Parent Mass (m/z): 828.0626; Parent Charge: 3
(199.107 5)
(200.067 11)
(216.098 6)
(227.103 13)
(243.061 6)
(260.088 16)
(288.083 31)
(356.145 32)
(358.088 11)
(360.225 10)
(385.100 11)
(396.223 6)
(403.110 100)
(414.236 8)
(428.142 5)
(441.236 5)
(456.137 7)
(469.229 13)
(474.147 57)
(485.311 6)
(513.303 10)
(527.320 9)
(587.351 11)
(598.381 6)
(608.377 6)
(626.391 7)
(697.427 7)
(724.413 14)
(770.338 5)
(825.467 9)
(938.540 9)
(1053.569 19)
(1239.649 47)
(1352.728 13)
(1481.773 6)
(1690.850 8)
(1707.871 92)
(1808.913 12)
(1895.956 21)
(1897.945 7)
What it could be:
1. [+57.0215]-DDDAISTPEEIWDLTHNINVK (65%)
Fragment assignments:
199.107  int TP
227.103  int PE
260.088  a2
288.083  b2
356.145  int PEE
360.225  y3
385.100  b3-H2O
403.110  b3
456.137  b4-H2O
469.229  int PEEI
474.147  b4
587.351  y5
724.413  y6
770.338  int PEEIWD
938.540  y8
1053.569  y9
1239.649  y10
1352.728  y11
1481.773  y12
1690.850  y14-NH3
1707.871  y14
1808.913  y15
1895.956  y16

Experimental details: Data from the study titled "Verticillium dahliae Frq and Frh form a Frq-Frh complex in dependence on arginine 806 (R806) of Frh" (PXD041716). Taxon: Verticillium dahliae JR2. Experimental condition: strain: JR2; material: mycelium; medium: simulated xylem medium; time: 2 days; extract: GFP pull-down eluate. Peptides were generated by digestion with trypsin. Which instrument? Q Exactive HF. Multiply charged fragments may be listed at their singly charged m/z, since the data were charge-deconvoluted.